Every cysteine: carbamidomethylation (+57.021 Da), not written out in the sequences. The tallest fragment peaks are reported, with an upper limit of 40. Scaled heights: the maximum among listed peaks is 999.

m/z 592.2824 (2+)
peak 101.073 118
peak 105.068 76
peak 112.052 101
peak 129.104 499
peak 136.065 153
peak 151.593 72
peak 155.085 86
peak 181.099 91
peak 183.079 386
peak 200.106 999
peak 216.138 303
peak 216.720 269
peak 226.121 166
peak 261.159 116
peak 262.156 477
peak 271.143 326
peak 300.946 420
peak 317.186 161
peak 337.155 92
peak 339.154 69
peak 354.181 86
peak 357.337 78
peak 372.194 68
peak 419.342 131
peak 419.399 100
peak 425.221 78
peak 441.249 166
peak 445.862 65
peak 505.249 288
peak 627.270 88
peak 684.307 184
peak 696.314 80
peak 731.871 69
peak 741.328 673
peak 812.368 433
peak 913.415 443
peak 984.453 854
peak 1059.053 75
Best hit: AQATAGGYSDSR [confident, 99%]
Chemical formula: C47H74N16O20 | Mass error: +20.0 ppm | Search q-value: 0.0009
Annotation:
200.106 b2
984.453 y10
741.328 y7
262.156 y2
913.415 y9
812.368 y8
183.079 b2-NH3
271.143 b3
684.307 y6
101.073 immonium Q
354.181 b4-H2O
425.221 b5-H2O
372.194 b4

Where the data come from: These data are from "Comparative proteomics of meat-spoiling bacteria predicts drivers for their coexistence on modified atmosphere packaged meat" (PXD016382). Digestion protease: trypsin. The instrument was Q Exactive HF-X, and the fragmentation method was HCD.